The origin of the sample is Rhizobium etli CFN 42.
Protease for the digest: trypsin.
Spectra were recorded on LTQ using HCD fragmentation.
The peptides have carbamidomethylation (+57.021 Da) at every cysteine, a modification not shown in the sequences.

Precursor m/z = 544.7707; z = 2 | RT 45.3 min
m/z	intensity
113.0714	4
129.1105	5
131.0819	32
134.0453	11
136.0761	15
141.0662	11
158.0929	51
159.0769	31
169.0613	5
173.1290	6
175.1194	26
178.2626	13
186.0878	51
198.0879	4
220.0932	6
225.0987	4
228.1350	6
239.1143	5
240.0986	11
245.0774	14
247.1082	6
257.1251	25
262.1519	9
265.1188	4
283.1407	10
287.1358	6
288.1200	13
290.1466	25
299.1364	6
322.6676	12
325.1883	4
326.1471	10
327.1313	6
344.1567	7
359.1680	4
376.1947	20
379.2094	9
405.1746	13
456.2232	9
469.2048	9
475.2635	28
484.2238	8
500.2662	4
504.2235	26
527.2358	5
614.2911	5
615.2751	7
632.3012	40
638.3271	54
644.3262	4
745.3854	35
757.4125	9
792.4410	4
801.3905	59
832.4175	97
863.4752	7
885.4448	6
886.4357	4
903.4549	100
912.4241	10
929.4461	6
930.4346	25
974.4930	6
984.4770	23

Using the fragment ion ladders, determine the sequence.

The precursor sits at m/z 544.7707 with charge 2+, so the neutral mass is 1087.527 Da.

y ions in order from the C-terminus, measured from water plus a proton (19.018):
y1 175.1194: +156.1016 = R
y2 290.1466: +115.0272 = D
y3 405.1746: +115.0280 = D
y5 632.3012: +227.1266 = a mass that would fit A + R, or L/I + N, or Q + V
y6 745.3854: +113.0842 = L/I
y7 832.4175: +87.0321 = S
y8 903.4549: +71.0374 = A
y9 974.4930: +71.0381 = A
From the last y ion up to MH+: 114.04 = N

b-ion ladder, read starting at the N-terminus, from a single proton (1.007):
b2 186.0878: +185.0805 = a mass that would fit A + N, or G + Q
b3 257.1251: +71.0373 = A
b4 344.1567: +87.0316 = S

Putting the steps together: NAASL<227.1266>DDR. This is not a full sequence. Each L may be isoleucine.

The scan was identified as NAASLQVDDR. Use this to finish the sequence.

227.1266: QV, 227.127 by calculation
The whole peptide comes to 1087.526 Da, against 1087.527 measured.

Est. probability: 0.99
Annotated peaks:
- 131.0819: int. AS-CO
- 141.0662: int. AS-H2O
- 158.0929: a2
- 159.0769: int. AS
- 169.0613: b2-NH3
- 175.1194: y1
- 186.0878: b2
- 228.1350: int. QV
- 239.1143: b3-H2O
- 240.0986: b3-NH3
- 257.1251: b3
- 290.1466: y2
- 326.1471: b4-H2O
- 327.1313: b4-NH3
- 344.1567: b4
- 405.1746: y3
- 614.2911: y5-H2O
- 615.2751: y5-NH3
- 632.3012: y5
- 745.3854: y6
- 832.4175: y7
- 885.4448: y8-H2O
- 886.4357: y8-NH3
- 903.4549: y8
- 974.4930: y9